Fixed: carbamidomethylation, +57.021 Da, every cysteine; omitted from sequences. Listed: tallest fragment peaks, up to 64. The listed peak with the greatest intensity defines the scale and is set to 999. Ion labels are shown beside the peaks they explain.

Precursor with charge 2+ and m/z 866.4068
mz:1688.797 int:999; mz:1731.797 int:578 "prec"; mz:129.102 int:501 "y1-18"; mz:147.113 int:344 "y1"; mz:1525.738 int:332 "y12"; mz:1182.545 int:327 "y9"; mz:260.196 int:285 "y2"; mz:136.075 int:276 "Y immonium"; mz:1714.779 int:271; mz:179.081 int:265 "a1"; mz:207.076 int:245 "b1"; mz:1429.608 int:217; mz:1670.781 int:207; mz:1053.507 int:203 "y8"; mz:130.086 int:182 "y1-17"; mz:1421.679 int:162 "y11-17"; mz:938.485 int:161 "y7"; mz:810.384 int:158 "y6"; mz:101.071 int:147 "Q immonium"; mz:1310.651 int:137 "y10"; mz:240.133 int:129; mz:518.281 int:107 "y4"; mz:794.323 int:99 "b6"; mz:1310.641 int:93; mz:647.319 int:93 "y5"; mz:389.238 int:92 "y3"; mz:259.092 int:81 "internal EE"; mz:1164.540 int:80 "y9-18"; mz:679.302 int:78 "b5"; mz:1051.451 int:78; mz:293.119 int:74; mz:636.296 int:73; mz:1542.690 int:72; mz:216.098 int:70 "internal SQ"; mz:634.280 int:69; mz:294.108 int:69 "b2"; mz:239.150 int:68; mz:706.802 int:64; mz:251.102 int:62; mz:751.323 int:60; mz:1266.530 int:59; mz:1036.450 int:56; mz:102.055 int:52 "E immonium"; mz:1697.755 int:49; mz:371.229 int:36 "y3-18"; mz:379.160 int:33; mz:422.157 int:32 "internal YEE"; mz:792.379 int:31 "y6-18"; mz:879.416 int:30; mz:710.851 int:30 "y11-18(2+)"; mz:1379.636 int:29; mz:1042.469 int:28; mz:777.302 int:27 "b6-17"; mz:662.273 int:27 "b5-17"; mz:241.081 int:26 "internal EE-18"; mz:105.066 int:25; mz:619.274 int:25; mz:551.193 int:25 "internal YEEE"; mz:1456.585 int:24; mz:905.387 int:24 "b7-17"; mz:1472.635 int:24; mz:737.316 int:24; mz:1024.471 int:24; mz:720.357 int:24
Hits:
1. (+43.01)-YSQKEDKYEEEIK | 0.90
Modifications: carbamylation on the N-terminus
Calculated mass: 1730.7999 Da
Matched intensity: 64%
Cleavages seen: 12 of 12
Order taken from the database: none

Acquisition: Sample from Homo sapiens. The proteins underwent trypsin digestion. Run on Q Exactive. Fragment m/z values are singly charged equivalents where a charge could be assigned, and as recorded otherwise.